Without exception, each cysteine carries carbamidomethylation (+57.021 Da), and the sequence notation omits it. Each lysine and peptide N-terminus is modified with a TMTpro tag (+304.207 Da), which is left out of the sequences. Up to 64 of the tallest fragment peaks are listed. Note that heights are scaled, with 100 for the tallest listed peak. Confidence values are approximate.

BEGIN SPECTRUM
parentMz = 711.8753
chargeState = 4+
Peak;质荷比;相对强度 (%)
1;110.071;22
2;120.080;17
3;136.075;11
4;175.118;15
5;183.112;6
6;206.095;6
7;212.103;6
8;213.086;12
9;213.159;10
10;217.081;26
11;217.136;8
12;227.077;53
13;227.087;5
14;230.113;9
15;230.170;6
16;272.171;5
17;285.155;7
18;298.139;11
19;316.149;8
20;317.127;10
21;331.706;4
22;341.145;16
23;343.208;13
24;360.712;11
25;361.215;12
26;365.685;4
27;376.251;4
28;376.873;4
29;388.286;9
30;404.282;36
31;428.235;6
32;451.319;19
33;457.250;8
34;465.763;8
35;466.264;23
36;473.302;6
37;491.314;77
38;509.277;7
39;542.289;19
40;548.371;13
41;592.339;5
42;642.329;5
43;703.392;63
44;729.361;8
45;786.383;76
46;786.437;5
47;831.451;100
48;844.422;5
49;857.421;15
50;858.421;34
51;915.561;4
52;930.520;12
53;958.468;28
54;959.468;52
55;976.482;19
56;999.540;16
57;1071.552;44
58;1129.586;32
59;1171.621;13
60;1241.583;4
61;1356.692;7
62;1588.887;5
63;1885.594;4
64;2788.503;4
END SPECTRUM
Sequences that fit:
  VAP(+15.99)DQVSEVIMGQVLTAGSGQNPAR, 99%
Molecular formula: C114[13C]7H203N33[15N]2O41S
Precursor error: -1.8 ppm
Intensity explained: 47%
Cleavages seen: 13 of 24
Measured neutral mass: 2843.472 Da
Peaks accounted for: y1 = 175.118, int NP = 212.103, int VI = 213.159, int SE = 217.081, int TAG = 230.113, int GQV = 285.155, int VSE-H2O = 298.139, int VSE = 316.149, int MGQ = 317.127, y3 = 343.208, b1 = 404.282, y4 = 457.250, y6 = 642.329, b4 = 703.392, y7 = 729.361, y8 = 786.383, b5 = 831.451, y9 = 857.421, b6 = 930.520, y10 = 958.468, b7-H2O = 999.540, y11 = 1071.552

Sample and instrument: Protein digestion was performed with trypsin. These spectra were measured on Orbitrap Exploris 480. Multiply charged fragments may be listed at their singly charged m/z, since the data were charge-deconvoluted.